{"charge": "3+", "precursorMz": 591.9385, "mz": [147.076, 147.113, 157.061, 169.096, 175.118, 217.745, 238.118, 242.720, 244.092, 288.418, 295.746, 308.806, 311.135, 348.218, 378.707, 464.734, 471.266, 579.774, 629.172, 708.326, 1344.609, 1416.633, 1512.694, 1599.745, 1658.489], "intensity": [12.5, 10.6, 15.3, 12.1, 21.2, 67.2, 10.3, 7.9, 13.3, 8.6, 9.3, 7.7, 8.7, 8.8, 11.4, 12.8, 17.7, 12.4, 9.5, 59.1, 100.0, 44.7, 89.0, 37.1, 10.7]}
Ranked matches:
1. SSSPAGETEGDREPQAR - 99%
Monoisotopic mass: 1772.7925 Da | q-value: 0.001 | Protein match: Death-inducer obliterator 1 (DIDO1, Q9BTC0) | Protein positions: 1712-1728 | Protein's organism: Homo sapiens | Observed mass: 1772.794 Da
Peak annotations: [(147.076, "a2"), (157.061, "b2-H2O"), (169.096, "internal-PA"), (175.118, "y1"), (244.092, "b3-H2O"), (378.707, "y6^2"), (464.734, "y8^2"), (471.266, "y4"), (579.774, "y10^2"), (708.326, "y13^2"), (1344.609, "y12"), (1512.694, "y14"), (1599.745, "y15")]

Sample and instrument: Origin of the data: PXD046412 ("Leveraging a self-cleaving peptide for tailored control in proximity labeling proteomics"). Organism of origin: Homo sapiens. Recorded for this sample: material: cells; extract: streptavidin pull-down of biotinylated proteins. The proteins underwent trypsin digestion. MS used: Q Exactive HF. Peaks come from MaxQuant's processed lists, in which most multiply charged fragments are given as 1+.